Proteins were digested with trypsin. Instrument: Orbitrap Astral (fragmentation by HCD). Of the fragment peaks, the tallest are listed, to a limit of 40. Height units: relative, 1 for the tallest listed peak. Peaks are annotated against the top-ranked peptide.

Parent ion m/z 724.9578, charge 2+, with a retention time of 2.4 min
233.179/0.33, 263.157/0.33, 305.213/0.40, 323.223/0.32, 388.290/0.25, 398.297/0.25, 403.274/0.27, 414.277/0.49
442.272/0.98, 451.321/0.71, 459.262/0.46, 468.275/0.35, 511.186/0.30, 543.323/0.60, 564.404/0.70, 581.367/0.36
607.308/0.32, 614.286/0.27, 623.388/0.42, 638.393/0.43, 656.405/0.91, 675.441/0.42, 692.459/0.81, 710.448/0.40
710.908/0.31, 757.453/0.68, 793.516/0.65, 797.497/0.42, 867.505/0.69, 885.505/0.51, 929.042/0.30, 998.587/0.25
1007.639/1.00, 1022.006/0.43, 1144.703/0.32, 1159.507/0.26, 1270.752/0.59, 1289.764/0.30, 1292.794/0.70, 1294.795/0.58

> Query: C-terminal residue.
Lysine, i.e. K.

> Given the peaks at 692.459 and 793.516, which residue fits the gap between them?
The interval measures 101.057 and matches threonine (T), residue mass 101.048.

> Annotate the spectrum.
y1 (451.321) | y2 (564.404) | y3 (692.459) | y4 (793.516) | y6 (1007.639) | b1 (442.272) | b2 (543.323) | b3 (656.405) | b4 (757.453) | b5 (885.505) | b6 (998.587) | y3-17 (675.441) | b3-18 (638.393) | b5-18 (867.505) | a1 (414.277) | whole tag (305.213)

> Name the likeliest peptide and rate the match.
{"[+304.2071]-HTLTQIK[+304.2071]": "99%"}